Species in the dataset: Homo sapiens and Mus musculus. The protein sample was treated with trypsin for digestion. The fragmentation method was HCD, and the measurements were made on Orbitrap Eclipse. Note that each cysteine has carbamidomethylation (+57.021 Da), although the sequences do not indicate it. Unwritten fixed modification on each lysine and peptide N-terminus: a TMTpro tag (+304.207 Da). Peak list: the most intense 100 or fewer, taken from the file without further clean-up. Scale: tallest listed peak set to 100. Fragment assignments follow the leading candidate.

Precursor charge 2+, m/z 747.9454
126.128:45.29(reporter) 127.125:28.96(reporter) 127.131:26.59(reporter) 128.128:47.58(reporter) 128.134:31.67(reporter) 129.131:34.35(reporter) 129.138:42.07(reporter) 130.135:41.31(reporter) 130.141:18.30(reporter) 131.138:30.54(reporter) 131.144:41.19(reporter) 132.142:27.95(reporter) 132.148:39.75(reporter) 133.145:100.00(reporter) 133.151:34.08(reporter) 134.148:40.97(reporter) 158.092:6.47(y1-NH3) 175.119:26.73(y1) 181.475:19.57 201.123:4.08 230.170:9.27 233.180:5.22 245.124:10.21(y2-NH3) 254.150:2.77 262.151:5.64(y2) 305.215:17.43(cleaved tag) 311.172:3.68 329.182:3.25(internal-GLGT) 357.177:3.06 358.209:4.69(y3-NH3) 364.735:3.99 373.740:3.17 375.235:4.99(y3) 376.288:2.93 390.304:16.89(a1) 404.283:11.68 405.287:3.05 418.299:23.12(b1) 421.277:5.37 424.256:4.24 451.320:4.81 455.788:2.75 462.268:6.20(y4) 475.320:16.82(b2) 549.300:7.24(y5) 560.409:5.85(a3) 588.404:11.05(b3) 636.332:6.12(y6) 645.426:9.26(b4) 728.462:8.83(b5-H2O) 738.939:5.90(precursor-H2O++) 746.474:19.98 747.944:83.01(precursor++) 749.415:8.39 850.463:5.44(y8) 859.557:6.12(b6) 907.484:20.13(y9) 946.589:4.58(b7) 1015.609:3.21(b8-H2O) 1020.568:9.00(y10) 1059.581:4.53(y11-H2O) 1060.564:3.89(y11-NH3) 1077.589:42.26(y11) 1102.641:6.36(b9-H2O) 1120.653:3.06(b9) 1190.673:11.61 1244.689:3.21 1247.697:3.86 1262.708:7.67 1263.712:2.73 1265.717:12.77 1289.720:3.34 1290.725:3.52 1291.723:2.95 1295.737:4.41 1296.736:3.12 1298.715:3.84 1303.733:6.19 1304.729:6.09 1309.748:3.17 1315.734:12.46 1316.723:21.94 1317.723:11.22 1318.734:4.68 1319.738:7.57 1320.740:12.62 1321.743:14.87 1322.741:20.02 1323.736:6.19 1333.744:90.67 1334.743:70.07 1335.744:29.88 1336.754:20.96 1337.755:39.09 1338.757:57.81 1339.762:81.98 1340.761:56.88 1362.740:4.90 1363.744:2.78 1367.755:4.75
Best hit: LGLGTLSSSLSR - high, 99%
Modifications: only the fixed ones; Molecular formula: C58[13C]7H116N16[15N]2O21; Calculated monoisotopic mass: 1493.8738 Da; Matched intensity: 57%; Cleavages seen: 10 of 11; Order not shown by the fragments: T5-L6